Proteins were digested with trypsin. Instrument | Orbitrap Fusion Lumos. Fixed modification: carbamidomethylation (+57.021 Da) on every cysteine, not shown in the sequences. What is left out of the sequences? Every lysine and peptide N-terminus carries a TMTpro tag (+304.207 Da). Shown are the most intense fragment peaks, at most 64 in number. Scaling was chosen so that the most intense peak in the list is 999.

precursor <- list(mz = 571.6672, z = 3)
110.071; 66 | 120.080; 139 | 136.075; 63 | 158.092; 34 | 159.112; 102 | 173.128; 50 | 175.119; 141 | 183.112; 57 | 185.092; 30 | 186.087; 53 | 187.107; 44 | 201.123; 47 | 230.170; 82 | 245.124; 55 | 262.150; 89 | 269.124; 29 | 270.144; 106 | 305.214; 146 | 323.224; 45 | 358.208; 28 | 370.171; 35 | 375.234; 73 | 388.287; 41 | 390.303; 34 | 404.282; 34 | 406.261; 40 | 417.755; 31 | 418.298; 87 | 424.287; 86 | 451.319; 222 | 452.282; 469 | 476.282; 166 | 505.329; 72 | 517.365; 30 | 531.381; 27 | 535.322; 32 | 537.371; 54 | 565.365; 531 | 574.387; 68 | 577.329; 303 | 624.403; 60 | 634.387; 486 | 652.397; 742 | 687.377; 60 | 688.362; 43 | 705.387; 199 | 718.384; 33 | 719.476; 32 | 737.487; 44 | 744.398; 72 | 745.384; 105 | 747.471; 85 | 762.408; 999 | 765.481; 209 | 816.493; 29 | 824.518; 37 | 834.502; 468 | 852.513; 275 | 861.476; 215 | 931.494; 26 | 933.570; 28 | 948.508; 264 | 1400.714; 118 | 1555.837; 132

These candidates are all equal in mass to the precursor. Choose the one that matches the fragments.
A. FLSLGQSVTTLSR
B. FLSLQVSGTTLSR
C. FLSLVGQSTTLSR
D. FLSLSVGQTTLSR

Chosen: D (FLSLSVGQTTLSR). Matched b and y ion counts: 10 for A, 10 for B, 10 for C and 14 for D.

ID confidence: confident, 99%
Identified fragments: y7 = 762.408, b3 = 652.397, b2 = 565.365, b3-H2O = 634.387, b1 = 452.282, b5-H2O = 834.502, y5 = 577.329, b5 = 852.513, y9 = 948.508, y8 = 861.476, b4 = 765.481, y6 = 705.387, y4 = 476.282, tag ion = 305.214, y1 = 175.119, imm. F = 120.080, y7-NH3 = 745.384, internal SV-CO = 159.112, y2 = 262.150, a1 = 424.287, b4-H2O = 747.471, y3 = 375.234, y7-H2O = 744.398, a3 = 624.403, y6-H2O = 687.377, internal LS-H2O = 183.112, y2-NH3 = 245.124, a2 = 537.371, internal GQ = 186.087, internal LS-CO = 173.128, internal LS = 201.123, a4 = 737.487, internal SV = 187.107, y6-NH3 = 688.362, a5 = 824.518, y1-NH3 = 158.092, y3-NH3 = 358.208, b6-H2O = 933.570